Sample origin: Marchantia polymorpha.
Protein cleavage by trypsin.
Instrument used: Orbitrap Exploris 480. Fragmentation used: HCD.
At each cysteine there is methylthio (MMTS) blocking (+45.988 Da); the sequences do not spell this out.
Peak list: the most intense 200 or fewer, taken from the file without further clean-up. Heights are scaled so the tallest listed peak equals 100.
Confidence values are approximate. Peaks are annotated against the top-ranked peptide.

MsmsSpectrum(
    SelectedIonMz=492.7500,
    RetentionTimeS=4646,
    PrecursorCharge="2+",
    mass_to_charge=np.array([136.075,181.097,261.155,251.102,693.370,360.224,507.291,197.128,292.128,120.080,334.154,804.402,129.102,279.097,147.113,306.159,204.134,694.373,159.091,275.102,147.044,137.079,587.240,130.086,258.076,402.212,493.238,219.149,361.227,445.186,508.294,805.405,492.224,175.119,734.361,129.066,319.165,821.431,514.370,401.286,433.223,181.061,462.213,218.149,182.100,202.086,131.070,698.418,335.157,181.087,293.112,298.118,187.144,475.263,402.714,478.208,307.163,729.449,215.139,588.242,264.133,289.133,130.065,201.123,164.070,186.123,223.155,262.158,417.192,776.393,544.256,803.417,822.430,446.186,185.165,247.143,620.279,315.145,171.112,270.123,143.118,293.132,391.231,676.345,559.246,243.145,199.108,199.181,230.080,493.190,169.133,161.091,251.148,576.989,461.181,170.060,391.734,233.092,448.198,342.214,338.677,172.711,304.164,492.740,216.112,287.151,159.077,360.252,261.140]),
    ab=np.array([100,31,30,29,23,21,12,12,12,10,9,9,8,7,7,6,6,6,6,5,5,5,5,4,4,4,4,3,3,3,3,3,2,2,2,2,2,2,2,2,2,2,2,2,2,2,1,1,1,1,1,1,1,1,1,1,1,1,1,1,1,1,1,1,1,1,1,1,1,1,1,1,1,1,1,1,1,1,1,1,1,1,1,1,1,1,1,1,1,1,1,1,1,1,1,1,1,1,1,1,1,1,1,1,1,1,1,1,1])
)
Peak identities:
- 147.113: y1
- 204.134: y2
- 261.155: y3
- 360.224: y4
- 507.291: y5
- 693.370: y6
- 821.431: y7
- 292.128: b2
- 478.208: b3
- 129.102: y1-H2O
- 130.086: y1-NH3
- 186.123: y2-H2O
- 243.145: y3-H2O
- 342.214: y4-H2O
- 676.345: y6-NH3
- 338.677: y6-NH3^2
- 804.402: y7-NH3
- 275.102: b2-NH3
- 461.181: b3-NH3
- 264.133: a2
- 219.149: int. FV-CO
- 247.143: int. FV
- 287.151: int. QW-CO
- 304.164: int. FVG
- 306.159: int. WF-CO
- 315.145: int. QW
- 334.154: int. WF
- 433.223: int. WFV
- 462.213: int. QWF
- 120.080: F immonium
- 136.075: Y immonium
- 159.091: W immonium
- 137.079: Y immonium 13C
- 262.158: y3 13C
- 293.132: b2 13C
- 307.163: int. WF-CO 13C
- 335.157: int. WF 13C
- 361.227: y4 13C
- 508.294: y5 13C
- 694.373: y6 13C
- 805.405: y7-NH3 13C
- 822.430: y7 13C
Likeliest peptide: YQWFVGGK (high, 99%)
Formula: C49H65N11O11
Taxon: Marchantia polymorpha
Neutral mass: 983.485 Da